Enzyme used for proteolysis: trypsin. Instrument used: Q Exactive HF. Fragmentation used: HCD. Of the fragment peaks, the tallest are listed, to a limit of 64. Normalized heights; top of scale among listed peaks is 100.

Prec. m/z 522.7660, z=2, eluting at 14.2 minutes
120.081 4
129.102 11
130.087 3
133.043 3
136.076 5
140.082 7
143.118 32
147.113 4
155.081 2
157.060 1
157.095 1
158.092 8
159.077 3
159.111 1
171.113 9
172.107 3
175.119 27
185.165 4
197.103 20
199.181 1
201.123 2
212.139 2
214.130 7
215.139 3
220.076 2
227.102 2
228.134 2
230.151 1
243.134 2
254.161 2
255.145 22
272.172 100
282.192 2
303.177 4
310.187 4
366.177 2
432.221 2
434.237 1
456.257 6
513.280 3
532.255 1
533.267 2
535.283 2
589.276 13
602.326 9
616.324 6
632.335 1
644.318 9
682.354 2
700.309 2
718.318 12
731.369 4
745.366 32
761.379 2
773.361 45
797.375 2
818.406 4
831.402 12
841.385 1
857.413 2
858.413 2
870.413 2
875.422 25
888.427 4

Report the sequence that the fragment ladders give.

Converting the precursor at m/z 522.7660 (2+) to neutral mass gives 1043.517 Da.

Series: y; read from: C-terminus; start: water plus a proton (19.018):
y1 175.119: +156.101 = R
y2 272.172: +97.053 = P
y4 532.255: +260.083 = a gap that may be E + M (this step gives no order)
y5 589.276: +57.021 = G
y6 718.318: +129.042 = E
y7 831.402: +113.084 = L/I
From the last y ion to the intact peptide (MH+): 213.12 = a gap that may be G + R, or N + V (this step gives no order)

Take a proton (1.007) as the start and read the b series from the N-terminus:
b2 214.130: +213.123 = a gap that may be G + R, or N + V (this step gives no order)
b4 456.257: +242.127 = a gap that may be E + L/I, or K + N (this step gives no order)
b5 513.280: +57.023 = G
b6 644.318: +131.038 = M
b7 773.361: +129.043 = E
b8 870.413: +97.052 = P
End of the b ladder to MH+ - H2O: 156.10 = R

Sequence with mass gaps: {213.123}LEGMEPR. L = Leu or Ile.

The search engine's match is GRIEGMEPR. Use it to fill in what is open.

- GR: calculated 213.123, observed 213.123
Whole peptide: calculated 1043.518 Da, measured 1043.517.

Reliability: 99%
Peak labels: 175.119 -> y1 | 272.172 -> y2 | 532.255 -> y4 | 589.276 -> y5 | 718.318 -> y6 | 831.402 -> y7 | 214.130 -> b2 | 456.257 -> b4 | 513.280 -> b5 | 644.318 -> b6 | 773.361 -> b7 | 870.413 -> b8 | 158.092 -> y1-NH3 | 254.161 -> y2-H2O | 255.145 -> y2-NH3 | 700.309 -> y6-H2O | 197.103 -> b2-NH3 | 310.187 -> b3-NH3 | 616.324 -> a6 | 745.366 -> a7 | 215.139 -> internal IE-CO | 227.102 -> internal EP | 243.134 -> internal IE